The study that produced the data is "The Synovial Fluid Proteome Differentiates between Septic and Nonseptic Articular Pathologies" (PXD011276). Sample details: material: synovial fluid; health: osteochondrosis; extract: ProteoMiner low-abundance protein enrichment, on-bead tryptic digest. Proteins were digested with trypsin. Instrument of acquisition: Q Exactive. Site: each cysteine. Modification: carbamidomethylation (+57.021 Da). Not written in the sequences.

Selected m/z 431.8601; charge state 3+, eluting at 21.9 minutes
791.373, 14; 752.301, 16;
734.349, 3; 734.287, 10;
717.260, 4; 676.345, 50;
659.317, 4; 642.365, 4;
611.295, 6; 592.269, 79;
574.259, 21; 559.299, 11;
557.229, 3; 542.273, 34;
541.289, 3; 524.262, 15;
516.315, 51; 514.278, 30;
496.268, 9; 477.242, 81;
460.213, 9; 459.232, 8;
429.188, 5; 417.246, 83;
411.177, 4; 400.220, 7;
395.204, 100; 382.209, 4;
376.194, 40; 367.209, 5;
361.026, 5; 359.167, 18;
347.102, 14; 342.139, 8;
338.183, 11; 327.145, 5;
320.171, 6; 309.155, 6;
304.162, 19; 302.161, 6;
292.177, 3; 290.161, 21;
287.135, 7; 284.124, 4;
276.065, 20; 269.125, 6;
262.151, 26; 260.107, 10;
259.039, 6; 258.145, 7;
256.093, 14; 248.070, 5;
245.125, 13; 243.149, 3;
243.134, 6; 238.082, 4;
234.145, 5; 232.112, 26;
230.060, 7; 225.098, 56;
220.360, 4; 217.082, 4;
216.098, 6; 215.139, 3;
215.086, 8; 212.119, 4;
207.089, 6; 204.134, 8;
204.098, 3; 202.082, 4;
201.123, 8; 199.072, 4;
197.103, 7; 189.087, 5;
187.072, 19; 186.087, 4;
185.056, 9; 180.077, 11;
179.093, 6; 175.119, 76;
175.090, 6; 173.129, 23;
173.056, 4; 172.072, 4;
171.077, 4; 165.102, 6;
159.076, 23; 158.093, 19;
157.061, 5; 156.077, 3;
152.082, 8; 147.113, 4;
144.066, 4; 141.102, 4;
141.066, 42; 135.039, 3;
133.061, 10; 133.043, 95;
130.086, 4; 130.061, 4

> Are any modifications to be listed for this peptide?
None to report.

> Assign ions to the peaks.
175.119: y1; 262.151: y2; 376.194: y3; 477.242: y4; 592.269: y5; 752.301: y6; 225.098: b2; 338.183: b3; 395.204: b4; 542.273: b5; 158.093: y1-NH3; 245.125: y2-NH3; 359.167: y3-NH3; 459.232: y4-H2O; 460.213: y4-NH3; 574.259: y5-H2O; 734.287: y6-H2O; 207.089: b2-H2O; 320.171: b3-H2O; 524.262: b5-H2O; 197.103: a2; 367.209: a4; 514.278: a5; 173.129: SL-CO internal; 189.087: DT-CO internal; 199.072: DT-H2O internal; 201.123: SL internal; 202.082: NS internal; 216.098: TN internal; 217.082: DT internal; 248.070: CD-CO internal; 258.145: SLG internal; 276.065: CD internal; 133.043: imm. C(cam)

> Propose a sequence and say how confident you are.
HSLGFCDTNSR (99%)
Likely co-fragmented peptide: ADCVLER/2 at m/z 431.71, with 187.072: b2; 304.162: y2; 347.102: b3; 417.246: y3; 516.315: y4; 676.345: y5; 791.373: y6